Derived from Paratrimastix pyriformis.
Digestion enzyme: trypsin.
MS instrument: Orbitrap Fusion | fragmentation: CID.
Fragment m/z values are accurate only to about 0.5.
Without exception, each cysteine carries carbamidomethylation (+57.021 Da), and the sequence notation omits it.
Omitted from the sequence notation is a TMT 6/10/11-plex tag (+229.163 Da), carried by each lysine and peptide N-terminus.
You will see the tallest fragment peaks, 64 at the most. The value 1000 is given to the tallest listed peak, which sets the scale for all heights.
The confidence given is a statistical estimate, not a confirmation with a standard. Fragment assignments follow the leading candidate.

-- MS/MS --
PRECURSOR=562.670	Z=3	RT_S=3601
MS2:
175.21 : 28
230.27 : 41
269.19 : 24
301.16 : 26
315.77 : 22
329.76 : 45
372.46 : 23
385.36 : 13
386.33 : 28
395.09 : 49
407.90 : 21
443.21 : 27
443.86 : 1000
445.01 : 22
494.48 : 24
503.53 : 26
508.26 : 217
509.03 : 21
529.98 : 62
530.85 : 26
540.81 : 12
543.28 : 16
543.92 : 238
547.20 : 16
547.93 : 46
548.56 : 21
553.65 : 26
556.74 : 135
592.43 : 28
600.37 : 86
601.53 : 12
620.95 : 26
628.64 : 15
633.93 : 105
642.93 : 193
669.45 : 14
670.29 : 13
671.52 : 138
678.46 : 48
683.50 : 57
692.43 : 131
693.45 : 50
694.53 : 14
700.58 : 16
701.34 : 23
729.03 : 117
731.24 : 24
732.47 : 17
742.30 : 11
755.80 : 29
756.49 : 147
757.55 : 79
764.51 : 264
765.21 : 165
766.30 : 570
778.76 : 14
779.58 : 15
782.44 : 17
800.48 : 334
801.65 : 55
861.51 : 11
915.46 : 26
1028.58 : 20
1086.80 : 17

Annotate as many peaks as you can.
m/z 175.21: y1+ +R
m/z 503.53: y4+ +TVQ
m/z 600.37: y5+ +P
m/z 671.52: y6+ +A
m/z 800.48: y7+ +E
m/z 915.46: y8+ +D
m/z 1028.58: y9+ +L
m/z 301.16: b1+ +A
m/z 329.76: b2++ +K
m/z 386.33: b3++ +L
m/z 443.86: b4++ +D
m/z 508.26: b5++ +E
m/z 543.92: b6++ +A
m/z 592.43: b7++ +P
m/z 642.93: b8++ +T
m/z 692.43: b9++ +V
m/z 756.49: b10++ +Q
m/z 633.93: b8-H2O++
m/z 556.74: prec-H2O+++
m/z 601.53: y5+ 13C
m/z 801.65: y7+ 13C

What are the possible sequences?
AKLDEAPTVQR 0.99

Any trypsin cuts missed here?
The chain stayed uncut after K2, which makes 1.

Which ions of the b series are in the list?
b1, b2, b3, b4, b5, b6, b7, b8, b9 and b10.

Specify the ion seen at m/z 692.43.
Ion b9++ is the peak at m/z 692.43: the first 9 residues (AKLDEAPTV), charge 2+.

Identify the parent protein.
NTF2-related export protein (PAPYR_9202, A0ABQ8UG37), residues 67 to 77.